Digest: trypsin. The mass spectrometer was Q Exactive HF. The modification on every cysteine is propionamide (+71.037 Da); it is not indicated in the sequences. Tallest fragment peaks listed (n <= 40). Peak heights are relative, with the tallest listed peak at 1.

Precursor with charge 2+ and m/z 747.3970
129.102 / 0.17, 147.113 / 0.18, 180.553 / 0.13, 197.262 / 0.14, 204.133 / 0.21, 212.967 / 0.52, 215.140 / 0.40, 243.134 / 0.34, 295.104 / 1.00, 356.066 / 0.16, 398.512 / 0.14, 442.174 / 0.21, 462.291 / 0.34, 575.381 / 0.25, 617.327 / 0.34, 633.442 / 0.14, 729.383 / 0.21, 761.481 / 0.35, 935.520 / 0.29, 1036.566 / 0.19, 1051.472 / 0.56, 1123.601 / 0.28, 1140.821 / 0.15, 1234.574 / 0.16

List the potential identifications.
LEQSTCSVITTLK
Confidence: very strong, 99%

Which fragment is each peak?
y1 at 147.113; y4 at 462.291; y5 at 575.381; y7 at 761.481; y8 at 935.520; y9 at 1036.566; y10 at 1123.601; b2 at 243.134; y1-18 at 129.102; y11-18^2+ at 617.327; a2 at 215.140

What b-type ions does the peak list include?
b2.

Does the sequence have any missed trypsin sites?
None present.

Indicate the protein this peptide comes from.
WD repeat and FYVE domain-containing protein 1 (WDFY1, Q2KIY3), residues 184 to 196.